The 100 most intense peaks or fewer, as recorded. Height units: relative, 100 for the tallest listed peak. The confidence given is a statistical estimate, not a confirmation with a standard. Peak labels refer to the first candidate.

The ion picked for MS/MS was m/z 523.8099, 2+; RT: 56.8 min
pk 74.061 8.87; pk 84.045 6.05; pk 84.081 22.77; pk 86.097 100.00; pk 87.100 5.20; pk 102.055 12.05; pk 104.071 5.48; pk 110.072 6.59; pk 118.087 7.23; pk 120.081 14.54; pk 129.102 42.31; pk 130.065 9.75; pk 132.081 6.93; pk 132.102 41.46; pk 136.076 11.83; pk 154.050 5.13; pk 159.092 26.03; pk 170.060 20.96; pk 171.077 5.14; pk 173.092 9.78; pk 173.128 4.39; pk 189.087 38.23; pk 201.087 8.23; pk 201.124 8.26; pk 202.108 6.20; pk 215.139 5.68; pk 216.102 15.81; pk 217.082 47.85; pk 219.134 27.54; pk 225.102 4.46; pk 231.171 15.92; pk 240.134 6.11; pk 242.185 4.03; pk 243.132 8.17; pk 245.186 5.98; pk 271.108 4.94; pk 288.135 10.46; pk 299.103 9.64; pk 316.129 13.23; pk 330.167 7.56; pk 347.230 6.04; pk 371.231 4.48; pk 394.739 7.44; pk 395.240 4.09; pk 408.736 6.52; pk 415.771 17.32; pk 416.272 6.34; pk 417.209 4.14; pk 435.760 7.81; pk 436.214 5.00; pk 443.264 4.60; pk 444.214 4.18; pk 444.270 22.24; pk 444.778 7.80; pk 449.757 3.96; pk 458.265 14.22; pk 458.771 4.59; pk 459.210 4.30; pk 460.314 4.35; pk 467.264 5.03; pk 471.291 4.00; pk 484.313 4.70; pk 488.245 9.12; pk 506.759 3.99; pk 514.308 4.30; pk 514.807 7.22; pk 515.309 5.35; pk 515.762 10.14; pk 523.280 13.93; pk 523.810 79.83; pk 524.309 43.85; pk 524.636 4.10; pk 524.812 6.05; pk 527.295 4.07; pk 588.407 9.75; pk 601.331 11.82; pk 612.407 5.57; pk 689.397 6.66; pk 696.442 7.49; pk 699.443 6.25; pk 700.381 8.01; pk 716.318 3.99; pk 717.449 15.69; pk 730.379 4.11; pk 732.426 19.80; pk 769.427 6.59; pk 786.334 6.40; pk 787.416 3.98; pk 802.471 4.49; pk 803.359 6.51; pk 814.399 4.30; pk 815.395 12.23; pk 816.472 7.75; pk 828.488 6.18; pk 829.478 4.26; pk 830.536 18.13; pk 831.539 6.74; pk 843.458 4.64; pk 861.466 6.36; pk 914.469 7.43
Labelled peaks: 132.102 y1 | 219.134 y2 | 347.230 y3 | 460.314 y4 | 588.407 y5 | 717.449 y6 | 830.536 y7 | 415.771 y7^2+ | 217.082 b2 | 330.167 b3 | 459.210 b4 | 828.488 b7 | 458.265 b8^2+ | 201.124 y2-18 | 699.443 y6-18 | 471.291 y8-18^2+ | 189.087 a2 | 514.807 prec-18^2+ | 523.810 prec^2+ | 371.231 internal LEK | 484.313 internal LEKL | 84.045 imm(E-18) | 84.081 imm(K-17) | 86.097 imm(L/I) | 102.055 imm(E) | 87.100 imm(L/I) isotope | 416.272 y7^2+ isotope | 458.771 b8^2+ isotope | 515.309 prec-18^2+ isotope | 524.309 prec^2+ isotope | 524.812 prec^2+ 2nd isotope | 831.539 y7 isotope
Interpretation: SELEKLKSL
Est. probability: 99%
Mods: none
Molecular formula: C46H83N11O16
Precursor mass error: +3.2 ppm
Intensity explained: 51%
Taxon: Homo sapiens
Precursor neutral mass: 1045.605 Da

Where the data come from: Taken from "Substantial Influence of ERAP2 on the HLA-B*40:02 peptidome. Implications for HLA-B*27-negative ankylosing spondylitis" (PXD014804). The sample derives from Homo sapiens. Conditions of this sample: strain: HMy2.C1R transfected with HLA-B*40:02; material: B lymphoblastoid cells; extract: HLA class I-bound peptides (W6/32 immunoaffinity, acid elution). The peptides under study were measured in the absence of a protease digestion step. Note that the data were acquired on Q Exactive with HCD fragmentation.